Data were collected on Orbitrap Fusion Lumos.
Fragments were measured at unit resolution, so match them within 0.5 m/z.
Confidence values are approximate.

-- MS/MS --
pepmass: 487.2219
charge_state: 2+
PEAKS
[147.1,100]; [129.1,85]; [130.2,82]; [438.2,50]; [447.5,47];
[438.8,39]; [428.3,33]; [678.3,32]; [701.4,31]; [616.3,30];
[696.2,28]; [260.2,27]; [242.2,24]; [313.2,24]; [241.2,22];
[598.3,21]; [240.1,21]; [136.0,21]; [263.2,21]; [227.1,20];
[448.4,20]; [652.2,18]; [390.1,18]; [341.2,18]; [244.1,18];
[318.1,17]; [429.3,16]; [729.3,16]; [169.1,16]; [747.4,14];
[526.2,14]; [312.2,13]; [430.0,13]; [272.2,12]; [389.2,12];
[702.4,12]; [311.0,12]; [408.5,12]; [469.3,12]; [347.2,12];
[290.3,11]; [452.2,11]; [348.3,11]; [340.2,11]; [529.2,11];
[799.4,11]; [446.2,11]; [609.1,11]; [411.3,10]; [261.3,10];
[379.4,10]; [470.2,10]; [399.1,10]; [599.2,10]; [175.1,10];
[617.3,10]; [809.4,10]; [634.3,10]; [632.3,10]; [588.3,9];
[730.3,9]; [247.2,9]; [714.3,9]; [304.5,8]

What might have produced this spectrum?
SRS(+79.97)DTSLK
Confidence in the match: confident

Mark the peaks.
mz,ion
129.1,y1-H2O
147.1,y1
227.1,b2-NH3
242.2,y2-H2O
244.1,b2
260.2,y2
313.2,b3-H3PO4
347.2,y3
411.3,b3
428.3,b4-H3PO4
438.2,p-H3PO4++
526.2,b4
529.2,b5-H3PO4
609.1,b5-H2O
616.3,b6-H3PO4
617.3,b6-H3PO4 isotope
632.3,y6-H3PO4
696.2,b6-H2O
714.3,b6
729.3,b7-H3PO4
809.4,b7-H2O

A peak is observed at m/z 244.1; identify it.
m/z: 244.1 | Ion: b2 | Description: the first 2 residues (SR), charge 1+

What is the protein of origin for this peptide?
Fatty acid synthase (Fasn, P19096), residues 2199 to 2206.

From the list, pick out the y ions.
y1, y2 and y3.